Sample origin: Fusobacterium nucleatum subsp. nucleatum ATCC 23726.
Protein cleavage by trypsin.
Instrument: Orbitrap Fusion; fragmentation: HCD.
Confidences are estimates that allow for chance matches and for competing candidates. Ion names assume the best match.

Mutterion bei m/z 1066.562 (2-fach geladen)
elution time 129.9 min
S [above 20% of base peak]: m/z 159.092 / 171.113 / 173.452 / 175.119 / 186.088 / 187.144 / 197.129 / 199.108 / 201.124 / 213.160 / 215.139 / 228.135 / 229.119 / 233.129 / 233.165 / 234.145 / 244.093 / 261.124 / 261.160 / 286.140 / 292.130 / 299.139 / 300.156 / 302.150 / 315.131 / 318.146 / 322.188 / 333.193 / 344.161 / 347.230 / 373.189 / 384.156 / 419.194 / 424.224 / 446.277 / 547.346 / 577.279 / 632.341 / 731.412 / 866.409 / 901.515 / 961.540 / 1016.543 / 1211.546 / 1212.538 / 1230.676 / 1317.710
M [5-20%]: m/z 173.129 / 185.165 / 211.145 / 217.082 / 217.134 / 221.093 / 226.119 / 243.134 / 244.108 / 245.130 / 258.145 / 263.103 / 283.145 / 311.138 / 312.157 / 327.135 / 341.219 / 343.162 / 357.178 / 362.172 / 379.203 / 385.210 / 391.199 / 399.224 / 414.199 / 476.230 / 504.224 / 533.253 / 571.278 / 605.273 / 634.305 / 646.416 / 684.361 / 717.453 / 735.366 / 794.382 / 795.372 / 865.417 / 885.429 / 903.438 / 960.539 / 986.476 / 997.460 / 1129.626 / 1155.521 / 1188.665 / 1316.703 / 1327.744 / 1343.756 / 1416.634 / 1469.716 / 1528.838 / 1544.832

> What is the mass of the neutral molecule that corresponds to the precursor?
The m/z less the proton mass (1.00728), all multiplied by 2, is 2131.109 Da.

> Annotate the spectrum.
333.193: y2 +WK, 446.277: y3 +L, 632.341: y5 +GE, 731.412: y6 +V, 901.515: y8 +GL, 199.108: b2 +TP, 362.172: b3 +Y, 419.194: b4 +G, 605.273: b5 +W, 903.438: b8 +GQL, 344.161: b3-H2O, 885.429: b8-H2O, 986.476: b9-H2O, 171.113: a2, 391.199: a4, 577.279: a5, 159.092: immonium W

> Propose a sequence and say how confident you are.
TPYGWGQLTINGLVGELWK (secure, 99%)
Probable second peptide in the scan: IFYYGAVENLNEAVSILSK, 2+, precursor 1065.56. Ions: 234.145: y2, 261.160: b2, 347.230: y3, 424.224: b3, 547.346: y5, 646.416: y6, 717.453: y7, 960.539: y9, 1316.703: y12